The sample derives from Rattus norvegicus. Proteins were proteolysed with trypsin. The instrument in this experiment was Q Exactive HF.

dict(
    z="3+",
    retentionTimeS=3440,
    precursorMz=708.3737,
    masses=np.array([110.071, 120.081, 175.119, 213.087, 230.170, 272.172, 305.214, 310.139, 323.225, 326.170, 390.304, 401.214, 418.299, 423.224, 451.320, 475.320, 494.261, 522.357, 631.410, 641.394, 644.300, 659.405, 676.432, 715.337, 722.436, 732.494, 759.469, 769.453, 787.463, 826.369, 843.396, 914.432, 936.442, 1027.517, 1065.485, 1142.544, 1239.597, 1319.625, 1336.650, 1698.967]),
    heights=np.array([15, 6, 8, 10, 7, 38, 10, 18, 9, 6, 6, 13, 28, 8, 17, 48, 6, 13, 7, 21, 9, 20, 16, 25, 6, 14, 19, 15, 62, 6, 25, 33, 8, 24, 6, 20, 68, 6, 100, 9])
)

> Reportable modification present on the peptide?
Yes, it has a TMTpro tag on the N-terminus.

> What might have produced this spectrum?
1) (+304.21)-LGPSQPPDLAQAQDEPR: 99%

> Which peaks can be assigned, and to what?
175.119 (y_1), 213.087 (internal PD), 272.172 (y_2), 305.214 (tag ion), 310.139 (internal PPD), 326.170 (internal PDL), 390.304 (a_1), 401.214 (y_3), 418.299 (b_1), 423.224 (internal PPDL), 475.320 (b_2), 494.261 (internal PPDLA), 631.410 (a_4), 641.394 (b_4-H2O), 644.300 (y_5), 659.405 (b_4), 715.337 (y_6), 759.469 (a_5), 769.453 (b_5-H2O), 787.463 (b_5), 826.369 (y_7-NH3), 843.396 (y_7), 914.432 (y_8), 1027.517 (y_9), 1142.544 (y_10), 1239.597 (y_11), 1319.625 (y_12-NH3), 1336.650 (y_12)

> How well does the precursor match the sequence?
Theoretical m/z = 708.3733, thus error = +0.6 ppm.

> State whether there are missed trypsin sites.
No site was missed.